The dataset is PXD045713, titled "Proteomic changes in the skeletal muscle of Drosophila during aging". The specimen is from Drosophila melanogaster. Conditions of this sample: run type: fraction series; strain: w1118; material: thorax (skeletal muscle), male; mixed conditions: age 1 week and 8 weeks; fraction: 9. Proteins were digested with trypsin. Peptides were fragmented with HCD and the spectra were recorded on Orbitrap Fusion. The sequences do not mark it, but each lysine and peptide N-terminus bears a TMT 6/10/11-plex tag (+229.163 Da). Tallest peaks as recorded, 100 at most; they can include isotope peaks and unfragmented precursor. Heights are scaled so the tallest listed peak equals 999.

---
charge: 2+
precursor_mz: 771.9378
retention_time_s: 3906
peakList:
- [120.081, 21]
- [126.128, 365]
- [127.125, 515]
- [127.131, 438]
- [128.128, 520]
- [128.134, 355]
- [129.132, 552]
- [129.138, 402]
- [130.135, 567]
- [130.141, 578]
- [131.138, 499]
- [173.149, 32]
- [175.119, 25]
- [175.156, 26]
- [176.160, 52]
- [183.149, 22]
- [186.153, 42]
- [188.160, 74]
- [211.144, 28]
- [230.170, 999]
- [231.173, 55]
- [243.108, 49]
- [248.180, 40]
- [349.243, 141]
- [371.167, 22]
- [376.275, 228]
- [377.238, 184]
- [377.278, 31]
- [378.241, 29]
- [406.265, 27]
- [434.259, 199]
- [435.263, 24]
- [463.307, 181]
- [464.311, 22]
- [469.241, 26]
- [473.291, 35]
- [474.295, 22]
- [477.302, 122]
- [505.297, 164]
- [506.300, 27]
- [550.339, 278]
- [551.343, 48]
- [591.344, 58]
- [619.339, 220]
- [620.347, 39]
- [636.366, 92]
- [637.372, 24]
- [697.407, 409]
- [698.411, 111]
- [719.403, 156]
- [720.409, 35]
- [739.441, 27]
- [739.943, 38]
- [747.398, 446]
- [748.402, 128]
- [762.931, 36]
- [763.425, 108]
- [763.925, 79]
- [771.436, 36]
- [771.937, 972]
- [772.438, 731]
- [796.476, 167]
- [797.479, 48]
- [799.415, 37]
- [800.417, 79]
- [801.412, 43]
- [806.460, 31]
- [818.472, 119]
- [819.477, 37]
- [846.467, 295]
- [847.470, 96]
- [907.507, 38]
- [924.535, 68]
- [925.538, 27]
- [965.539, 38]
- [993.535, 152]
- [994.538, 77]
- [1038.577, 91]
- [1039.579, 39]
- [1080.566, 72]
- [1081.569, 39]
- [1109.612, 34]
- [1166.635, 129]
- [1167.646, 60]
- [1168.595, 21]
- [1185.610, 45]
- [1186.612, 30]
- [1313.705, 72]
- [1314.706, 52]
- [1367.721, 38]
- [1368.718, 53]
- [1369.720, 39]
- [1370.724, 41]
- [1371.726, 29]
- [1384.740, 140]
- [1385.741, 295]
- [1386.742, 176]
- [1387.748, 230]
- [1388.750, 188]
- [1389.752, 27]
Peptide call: FGANQVFSSK
Estimated confidence: high, 99%
Elemental formula: C65[13C]8H113N15[15N]2O19
Error: +0.2 ppm
Backbone bonds with an ion: 9 of 9
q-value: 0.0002
Measured neutral mass: 1541.861 Da
Order not shown by the fragments: none
Explained peaks: F immonium = 120.081 | reporter ion = 126.128 | reporter ion = 127.125 | reporter ion = 127.131 | reporter ion = 128.128 | reporter ion = 128.134 | reporter ion = 129.132 | reporter ion = 129.138 | reporter ion = 130.135 | reporter ion = 130.141 | reporter ion = 131.138 | intact tag = 230.170 | intact tag+i = 231.173 | int. NQ = 243.108 | a1 = 349.243 | int. GANQ = 371.167 | y1 = 376.275 | b1 = 377.238 | y1+i = 377.278 | b1+i = 378.241 | a2 = 406.265 | b2 = 434.259 | b2+i = 435.263 | y2 = 463.307 | y2+i = 464.311 | a3 = 477.302 | b3 = 505.297 | b3+i = 506.300 | y3 = 550.339 | y3+i = 551.343 | a4 = 591.344 | b4 = 619.339 | b4+i = 620.347 | y4 = 697.407 | y4+i = 698.411 | a5 = 719.403 | a5+i = 720.409 | b5 = 747.398 | b5+i = 748.402 | precursor-H2O²⁺ = 762.931 | precursor-NH3²⁺ = 763.425 | precursor-NH3²⁺+i = 763.925 | precursor²⁺ = 771.937 | precursor²⁺+i = 772.438 | y5 = 796.476 | y5+i = 797.479 | a6 = 818.472 | a6+i = 819.477 | b6 = 846.467 | b6+i = 847.470 | y6-NH3 = 907.507 | y6 = 924.535 | y6+i = 925.538 | a7 = 965.539 | b7 = 993.535 | b7+i = 994.538 | y7 = 1038.577 | y7+i = 1039.579 | b8 = 1080.566 | b8+i = 1081.569 | y8 = 1109.612 | y9 = 1166.635 | y9+i = 1167.646